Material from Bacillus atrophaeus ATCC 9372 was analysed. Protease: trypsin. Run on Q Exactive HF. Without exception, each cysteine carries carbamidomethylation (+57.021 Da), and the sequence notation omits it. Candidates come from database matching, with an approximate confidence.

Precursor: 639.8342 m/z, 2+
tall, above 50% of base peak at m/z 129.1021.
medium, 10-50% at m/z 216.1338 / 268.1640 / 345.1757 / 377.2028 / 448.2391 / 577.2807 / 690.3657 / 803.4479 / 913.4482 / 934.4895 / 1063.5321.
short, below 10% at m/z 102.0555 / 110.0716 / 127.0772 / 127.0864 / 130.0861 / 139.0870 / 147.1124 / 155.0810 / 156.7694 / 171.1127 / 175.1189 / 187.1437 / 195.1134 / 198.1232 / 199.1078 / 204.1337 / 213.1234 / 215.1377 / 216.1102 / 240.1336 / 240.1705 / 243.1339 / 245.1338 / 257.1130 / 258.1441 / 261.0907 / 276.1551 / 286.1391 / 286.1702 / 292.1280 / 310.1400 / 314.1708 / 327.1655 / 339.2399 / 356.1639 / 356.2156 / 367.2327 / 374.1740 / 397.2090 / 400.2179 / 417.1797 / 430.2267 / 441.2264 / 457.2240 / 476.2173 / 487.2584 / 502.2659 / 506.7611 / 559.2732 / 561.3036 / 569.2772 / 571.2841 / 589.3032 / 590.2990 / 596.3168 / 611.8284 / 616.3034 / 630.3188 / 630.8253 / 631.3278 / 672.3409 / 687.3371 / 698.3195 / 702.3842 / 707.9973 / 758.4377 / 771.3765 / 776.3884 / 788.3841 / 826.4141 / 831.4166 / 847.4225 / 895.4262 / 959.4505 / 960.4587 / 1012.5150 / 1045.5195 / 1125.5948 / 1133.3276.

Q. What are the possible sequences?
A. SKEMILEATEK (prob. 0.99)

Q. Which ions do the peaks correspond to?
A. 102.0555: imm E, 129.1021: y1-H2O, 130.0861: y1-NH3, 147.1124: y1, 198.1232: b2-H2O, 199.1078: b2-NH3, 215.1377: int LE-CO, 216.1338: b2, 243.1339: int LE, 245.1338: int MI, 258.1441: y2-H2O, 261.0907: int EM, 276.1551: y2, 314.1708: int LEA, 327.1655: b3-H2O, 345.1757: b3, 356.1639: int EMI-H2O, 356.2156: int ILE, 374.1740: int EMI, 377.2028: y3, 430.2267: y4-H2O, 448.2391: y4, 476.2173: b4, 487.2584: int EMIL, 502.2659: int KEMI, 559.2732: y5-H2O, 561.3036: a5, 571.2841: b5-H2O, 577.2807: y5, 589.3032: b5, 596.3168: y10++, 630.8253: p-H2O++, 631.3278: p-H2O++ isotope, 690.3657: y6, 702.3842: b6, 803.4479: y7, 934.4895: y8, 1045.5195: y9-H2O, 1063.5321: y9

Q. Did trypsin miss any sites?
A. 1 skipped, after K2.

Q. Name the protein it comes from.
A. Fumarate hydratase class II (fumC, A0ABM5M0W0), residues 209 to 219.